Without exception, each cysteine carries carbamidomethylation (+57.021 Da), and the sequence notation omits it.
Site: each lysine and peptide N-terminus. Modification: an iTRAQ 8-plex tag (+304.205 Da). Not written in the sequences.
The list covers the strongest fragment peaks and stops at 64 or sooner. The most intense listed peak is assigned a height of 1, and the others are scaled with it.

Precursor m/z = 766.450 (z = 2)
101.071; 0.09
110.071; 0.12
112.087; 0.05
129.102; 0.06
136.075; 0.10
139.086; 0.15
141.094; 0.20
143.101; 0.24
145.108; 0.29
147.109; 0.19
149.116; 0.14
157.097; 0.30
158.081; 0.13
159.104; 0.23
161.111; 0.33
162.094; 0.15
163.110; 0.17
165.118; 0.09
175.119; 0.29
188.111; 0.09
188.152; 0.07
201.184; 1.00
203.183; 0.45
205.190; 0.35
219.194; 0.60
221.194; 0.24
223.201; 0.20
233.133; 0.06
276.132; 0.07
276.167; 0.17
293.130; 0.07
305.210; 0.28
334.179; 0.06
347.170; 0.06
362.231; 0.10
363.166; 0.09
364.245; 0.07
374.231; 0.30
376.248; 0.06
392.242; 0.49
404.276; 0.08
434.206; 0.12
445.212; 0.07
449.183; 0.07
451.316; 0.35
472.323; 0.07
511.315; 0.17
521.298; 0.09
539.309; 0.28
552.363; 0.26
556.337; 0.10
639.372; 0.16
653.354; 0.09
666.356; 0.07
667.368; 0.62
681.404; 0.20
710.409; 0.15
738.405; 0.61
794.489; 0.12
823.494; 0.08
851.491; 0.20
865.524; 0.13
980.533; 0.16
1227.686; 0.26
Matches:
#1 SFQAIETK (99%)
Elemental formula: C55[13C]14H114N16[15N]2O20; Share of listed intensity explained: 36%; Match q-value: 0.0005; Protein match: Receptor expression-enhancing protein (PTTT1_LOCUS26660, A0A8J9TNQ9); Protein positions: 44-51; Neutral mass: 1530.885 Da; Order taken from the database: none
Peak labels:
101.071,immonium Q
305.210,cleaved tag
347.170,int. FQA
364.245,a1
392.242,b1
451.316,y1
511.315,a2
521.298,b2-18
539.309,b2
552.363,y2
639.372,a3
667.368,b3
681.404,y3
710.409,a4
738.405,b4
794.489,y4
823.494,a5
851.491,b5
865.524,y5
980.533,b6

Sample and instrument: The sample was obtained from Phaeodactylum tricornutum. Conditions of this sample: material: cells. Proteins were proteolysed with trypsin. The measurements were made on LTQ Orbitrap Velos.